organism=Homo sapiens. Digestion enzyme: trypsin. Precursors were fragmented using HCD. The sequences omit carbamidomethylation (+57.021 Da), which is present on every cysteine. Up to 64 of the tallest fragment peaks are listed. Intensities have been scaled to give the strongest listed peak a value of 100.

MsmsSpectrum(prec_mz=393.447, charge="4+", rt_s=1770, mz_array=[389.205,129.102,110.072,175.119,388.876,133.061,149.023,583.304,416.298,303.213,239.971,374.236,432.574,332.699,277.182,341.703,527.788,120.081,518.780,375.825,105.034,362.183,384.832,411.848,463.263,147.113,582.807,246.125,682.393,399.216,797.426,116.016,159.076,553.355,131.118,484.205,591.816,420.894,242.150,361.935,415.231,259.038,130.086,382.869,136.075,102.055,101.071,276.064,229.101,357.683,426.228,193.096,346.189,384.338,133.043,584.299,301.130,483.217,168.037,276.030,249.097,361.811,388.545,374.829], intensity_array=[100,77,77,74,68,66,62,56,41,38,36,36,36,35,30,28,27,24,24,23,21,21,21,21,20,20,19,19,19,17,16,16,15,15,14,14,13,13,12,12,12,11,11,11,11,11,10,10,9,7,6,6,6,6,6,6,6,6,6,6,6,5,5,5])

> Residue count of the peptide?
Number of residues: 12.

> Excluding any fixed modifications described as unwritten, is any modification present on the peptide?
No modifications to list.

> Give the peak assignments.
  175.119 y1 +R
  303.213 y2 +K
  416.298 y3 +I
  553.355 y4 +H
  277.182 y4^2
  682.393 y5 +E
  341.703 y5^2
  797.426 y6 +D
  399.216 y6^2
  463.263 y7^2 +K
  527.788 y8^2 +E
  591.816 y9^2 +Q
  432.574 y10^3 +L
  276.064 b2 +DC
  332.699 y5-18^2
  518.780 y8-18^2
  582.807 y9-18^2
  583.304 y9-17^2
  242.150 LQ internal
  101.071 immonium Q
  102.055 immonium E
  110.072 immonium H
  133.043 immonium C(cam)

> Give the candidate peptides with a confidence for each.
DCLQEKDEHIKR
Chance of being right: 99%

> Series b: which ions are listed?
b2.

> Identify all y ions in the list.
y1, y2, y3, y4, y5, y6, y7, y8, y9 and y10.